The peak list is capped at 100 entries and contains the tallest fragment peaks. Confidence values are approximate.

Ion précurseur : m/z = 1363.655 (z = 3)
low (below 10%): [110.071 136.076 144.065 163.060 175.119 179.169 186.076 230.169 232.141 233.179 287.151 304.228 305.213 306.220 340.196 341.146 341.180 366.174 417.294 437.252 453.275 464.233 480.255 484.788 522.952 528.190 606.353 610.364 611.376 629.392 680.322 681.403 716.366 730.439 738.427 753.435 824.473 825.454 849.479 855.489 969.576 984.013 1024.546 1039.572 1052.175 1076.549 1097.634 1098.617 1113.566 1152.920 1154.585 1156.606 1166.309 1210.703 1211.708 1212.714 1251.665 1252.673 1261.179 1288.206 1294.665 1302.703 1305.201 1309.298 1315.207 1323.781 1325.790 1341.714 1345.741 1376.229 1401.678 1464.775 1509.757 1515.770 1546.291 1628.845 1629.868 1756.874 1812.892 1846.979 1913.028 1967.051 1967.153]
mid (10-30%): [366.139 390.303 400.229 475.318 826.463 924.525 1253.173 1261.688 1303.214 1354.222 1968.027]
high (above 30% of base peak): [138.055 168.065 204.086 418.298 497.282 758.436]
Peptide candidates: unassigned
Neutral mass: 4087.943 Da

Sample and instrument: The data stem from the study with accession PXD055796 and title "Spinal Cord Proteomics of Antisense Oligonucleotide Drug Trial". Organism(s): Homo sapiens. Sample conditions: run type: fraction series; material: spinal cord tissue; extract: high-pH reversed-phase peptide fraction; fraction: 06. Protease: trypsin. MS2 spectra: HCD, acquired on Orbitrap Astral.